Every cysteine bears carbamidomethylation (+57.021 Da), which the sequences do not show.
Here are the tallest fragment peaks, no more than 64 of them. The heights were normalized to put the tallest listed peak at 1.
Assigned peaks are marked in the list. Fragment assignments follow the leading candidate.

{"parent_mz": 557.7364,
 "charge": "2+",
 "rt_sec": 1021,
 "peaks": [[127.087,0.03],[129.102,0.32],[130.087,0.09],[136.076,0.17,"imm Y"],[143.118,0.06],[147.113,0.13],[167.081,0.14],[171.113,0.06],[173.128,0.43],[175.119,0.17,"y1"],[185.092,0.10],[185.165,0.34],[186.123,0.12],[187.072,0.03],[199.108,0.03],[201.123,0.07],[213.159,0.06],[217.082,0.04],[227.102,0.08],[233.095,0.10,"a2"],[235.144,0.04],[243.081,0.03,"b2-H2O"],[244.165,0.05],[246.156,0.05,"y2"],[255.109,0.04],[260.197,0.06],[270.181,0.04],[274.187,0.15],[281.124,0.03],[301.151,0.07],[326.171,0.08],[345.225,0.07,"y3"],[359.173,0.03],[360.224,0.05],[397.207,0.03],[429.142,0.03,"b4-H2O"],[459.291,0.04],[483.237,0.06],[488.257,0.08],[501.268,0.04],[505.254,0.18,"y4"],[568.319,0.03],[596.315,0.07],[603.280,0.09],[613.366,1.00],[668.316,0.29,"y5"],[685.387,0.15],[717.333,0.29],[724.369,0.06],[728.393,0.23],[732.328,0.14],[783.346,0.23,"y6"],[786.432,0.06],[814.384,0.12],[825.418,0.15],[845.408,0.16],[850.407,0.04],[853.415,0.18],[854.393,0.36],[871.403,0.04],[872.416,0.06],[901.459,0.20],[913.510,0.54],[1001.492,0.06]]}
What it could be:
1. EMADYCVAR	almost certain, 99%
Precursor mass error: -0.1 ppm
Backbone bonds with an ion: 6 of 8
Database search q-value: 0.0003
Species: Apis mellifera
Measured neutral mass: 1113.458 Da
Looks chimeric with: LGVIEDAQNR (2+, m/z 557.80): b2 171.11, b3 270.18, y4 488.26, y5 603.28, y6 732.33, y7 845.41

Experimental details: Source organism: Apis mellifera. Proteolysis was carried out with trypsin. The mass spectrometer was Q Exactive.